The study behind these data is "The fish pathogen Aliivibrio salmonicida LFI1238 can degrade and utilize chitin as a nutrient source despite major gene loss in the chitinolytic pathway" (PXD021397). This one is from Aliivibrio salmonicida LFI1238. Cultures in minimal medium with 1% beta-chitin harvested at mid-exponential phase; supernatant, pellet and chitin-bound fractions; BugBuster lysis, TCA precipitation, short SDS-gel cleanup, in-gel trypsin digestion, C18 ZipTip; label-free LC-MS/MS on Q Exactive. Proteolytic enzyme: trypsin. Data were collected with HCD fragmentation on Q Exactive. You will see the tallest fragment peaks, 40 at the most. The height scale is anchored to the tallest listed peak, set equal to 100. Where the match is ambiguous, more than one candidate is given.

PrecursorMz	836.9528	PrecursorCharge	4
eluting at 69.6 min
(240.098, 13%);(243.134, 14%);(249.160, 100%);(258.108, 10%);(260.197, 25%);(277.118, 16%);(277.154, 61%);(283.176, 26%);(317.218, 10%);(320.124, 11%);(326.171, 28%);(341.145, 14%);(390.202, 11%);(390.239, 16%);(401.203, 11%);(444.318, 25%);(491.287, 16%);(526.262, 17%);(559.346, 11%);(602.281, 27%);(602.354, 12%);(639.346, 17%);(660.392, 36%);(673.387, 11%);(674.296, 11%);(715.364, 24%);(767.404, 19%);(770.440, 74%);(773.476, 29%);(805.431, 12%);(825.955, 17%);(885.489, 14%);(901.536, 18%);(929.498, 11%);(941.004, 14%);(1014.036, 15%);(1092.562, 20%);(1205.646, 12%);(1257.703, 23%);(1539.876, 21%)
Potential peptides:
- YILTPDIFEIIEQTEPGKGGEIQITDALLK (near certain)
PTMs: none
Formula: C153H246N34O49
Calculated monoisotopic mass: 3343.7803 Da
Error: +0.5 ppm
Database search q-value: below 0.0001
Organism: Aliivibrio salmonicida
Assigned peaks:
- EQ-H2O internal, 240.098
- EI internal, 243.134
- a2, 249.160
- EQ internal, 258.108
- y2, 260.197
- FE internal, 277.118
- b2, 277.154
- PGK internal, 283.176
- PDI internal, 326.171
- IFE internal, 390.202
- b3, 390.239
- ITDA internal, 401.203
- y4, 444.318
- b4, 491.287
- PGKGGE internal, 526.262
- y5, 559.346
- PDIFE internal, 602.281
- y6, 660.392
- PDIFEI internal, 715.364
- y15²⁺, 770.440
- y7, 773.476
- y16-H2O²⁺, 825.955
- y17²⁺, 885.489
- y8, 901.536
- y18-NH3²⁺, 941.004
- y19²⁺, 1014.036
- b9, 1092.562
- b10, 1205.646
- y12, 1257.703
- y15, 1539.876